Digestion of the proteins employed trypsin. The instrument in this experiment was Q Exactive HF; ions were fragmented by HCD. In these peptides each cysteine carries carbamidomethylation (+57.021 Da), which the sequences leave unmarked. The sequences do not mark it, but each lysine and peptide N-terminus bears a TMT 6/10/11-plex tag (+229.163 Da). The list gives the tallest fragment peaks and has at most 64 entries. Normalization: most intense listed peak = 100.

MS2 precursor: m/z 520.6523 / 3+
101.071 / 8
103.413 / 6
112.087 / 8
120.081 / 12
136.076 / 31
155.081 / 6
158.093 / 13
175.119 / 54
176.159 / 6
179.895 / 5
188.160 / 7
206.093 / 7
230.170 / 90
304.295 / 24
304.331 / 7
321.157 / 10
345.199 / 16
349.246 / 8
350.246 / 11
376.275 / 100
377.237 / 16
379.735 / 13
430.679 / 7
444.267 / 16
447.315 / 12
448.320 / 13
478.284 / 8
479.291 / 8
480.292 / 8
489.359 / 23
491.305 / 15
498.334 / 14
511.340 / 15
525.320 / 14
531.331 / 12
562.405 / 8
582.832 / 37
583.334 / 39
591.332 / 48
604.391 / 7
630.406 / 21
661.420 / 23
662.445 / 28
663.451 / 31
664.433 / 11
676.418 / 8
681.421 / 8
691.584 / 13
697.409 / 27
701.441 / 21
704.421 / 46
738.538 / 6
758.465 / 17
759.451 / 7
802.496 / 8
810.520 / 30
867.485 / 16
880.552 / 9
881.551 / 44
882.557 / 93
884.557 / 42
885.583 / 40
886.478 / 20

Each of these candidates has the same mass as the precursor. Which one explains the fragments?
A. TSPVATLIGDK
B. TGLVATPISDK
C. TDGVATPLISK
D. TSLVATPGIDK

Best fit: D
Count of matched b and y ions: 3 for A, 2 for B, 1 for C and 10 for D.

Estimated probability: 0.99
Fragment annotation:
230.170,cleaved tag
376.275,y1+
379.735,y5++
491.305,y2+
531.331,b3+
604.391,y3+
630.406,b4+
661.420,y4+
701.441,b5+
758.465,y5+
802.496,b6+